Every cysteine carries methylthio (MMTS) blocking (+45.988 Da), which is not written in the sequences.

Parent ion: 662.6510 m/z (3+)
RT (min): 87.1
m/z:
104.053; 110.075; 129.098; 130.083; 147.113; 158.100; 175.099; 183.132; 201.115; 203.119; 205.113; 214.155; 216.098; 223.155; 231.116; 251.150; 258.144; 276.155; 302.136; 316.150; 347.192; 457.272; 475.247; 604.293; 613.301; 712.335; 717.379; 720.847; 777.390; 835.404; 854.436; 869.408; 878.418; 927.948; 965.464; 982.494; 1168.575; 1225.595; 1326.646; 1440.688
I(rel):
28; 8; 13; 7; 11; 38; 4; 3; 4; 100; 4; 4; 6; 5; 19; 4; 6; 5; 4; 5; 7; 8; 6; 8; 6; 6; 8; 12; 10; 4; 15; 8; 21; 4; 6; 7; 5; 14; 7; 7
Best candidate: MVSDINTGWQHLEQAEK
Certainty: 99%
Competing matches: none
Mods: none
Elemental formula: C85H132N24O29S
Monoisotopic mass: 1984.9313 Da
Mass error: -0.1 ppm
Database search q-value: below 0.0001
Taxon: Gallus gallus
Neutral mass: 1984.931 Da
Stretches of unproven order: S3-D4
Ion assignments:
| m/z | ion |
|---|---|
| 147.113 | y1 |
| 276.155 | y2 |
| 347.192 | y3 |
| 475.247 | y4 |
| 604.293 | y5 |
| 717.379 | y6 |
| 854.436 | y7 |
| 982.494 | y8 |
| 1168.575 | y9 |
| 1225.595 | y10 |
| 613.301 | y10^2 |
| 1326.646 | y11 |
| 1440.688 | y12 |
| 720.847 | y12^2 |
| 777.390 | y13^2 |
| 878.418 | y15^2 |
| 927.948 | y16^2 |
| 231.116 | b2 |
| 258.144 | y2-H2O |
| 965.464 | y8-NH3 |
| 712.335 | y12-NH3^2 |
| 869.408 | y15-H2O^2 |
| 203.119 | a2 |
| 216.098 | internal-NT |
| 223.155 | internal-HL-CO |
| 251.150 | internal-HL |
| 302.136 | internal-VSD |
| 316.150 | internal-SDI |
| 104.053 | imm. M |

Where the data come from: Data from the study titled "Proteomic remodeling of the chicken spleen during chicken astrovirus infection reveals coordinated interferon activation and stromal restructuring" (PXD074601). The analysed material came from Gallus gallus. Spleen homogenized in SDS buffer, FASP digestion with trypsin/LysC after TCEP reduction and MMTS alkylation; nanoAcquity UPLC RP-18 160 min gradient, Q Exactive, data-dependent top-12 MS/MS, label-free quantification. Sample conditions: strain: specific-pathogen-free White Leghorn; material: spleen; time: 4 days post-infection. Protein digestion was performed with trypsin. The measurements were made on Q Exactive.